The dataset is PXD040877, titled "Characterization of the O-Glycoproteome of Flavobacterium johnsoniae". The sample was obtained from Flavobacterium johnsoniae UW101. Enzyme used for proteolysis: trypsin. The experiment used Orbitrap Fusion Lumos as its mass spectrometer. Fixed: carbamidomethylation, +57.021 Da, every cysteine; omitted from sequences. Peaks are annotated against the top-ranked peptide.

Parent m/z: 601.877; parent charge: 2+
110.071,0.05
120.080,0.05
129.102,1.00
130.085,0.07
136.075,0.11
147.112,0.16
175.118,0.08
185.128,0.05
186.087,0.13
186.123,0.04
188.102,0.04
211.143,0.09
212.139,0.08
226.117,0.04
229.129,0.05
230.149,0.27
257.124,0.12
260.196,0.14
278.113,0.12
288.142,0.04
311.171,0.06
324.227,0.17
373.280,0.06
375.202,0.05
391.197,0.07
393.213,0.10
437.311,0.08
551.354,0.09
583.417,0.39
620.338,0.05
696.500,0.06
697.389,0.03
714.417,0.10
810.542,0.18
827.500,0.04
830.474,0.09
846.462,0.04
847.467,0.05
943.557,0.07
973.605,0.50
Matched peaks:
y1 +K 147.112
y2 +L 260.196
y3 +I 373.280
y5 +PL 583.417
y6 +I 696.500
y7 +N 810.542
y8 +Y 973.605
y9++ +K 551.354
b2 +TK 230.149
b3 +Y 393.213
b5 +NI 620.338
b7 +PL 830.474
b8 +I 943.557
y1-H2O 129.102
y1-NH3 130.085
b2-H2O 212.139
b3-H2O 375.202
internal-IP 211.143
internal-YN 278.113
internal-IPL 324.227
internal-YNI 391.197
internal-IPLI 437.311
immonium Y 136.075
ID: TKYNIPLILK (99%)
Modifications: none | Calculated mass: 1201.7434 Da | Explained intensity: 80% | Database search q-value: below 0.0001 | Protein match: Hypothetical lipoprotein (Fjoh_3523, A5FE34) | Protein positions: 259-268 | Protein's organism: Flavobacterium johnsoniae | Residues whose order the peaks leave open: P6-L7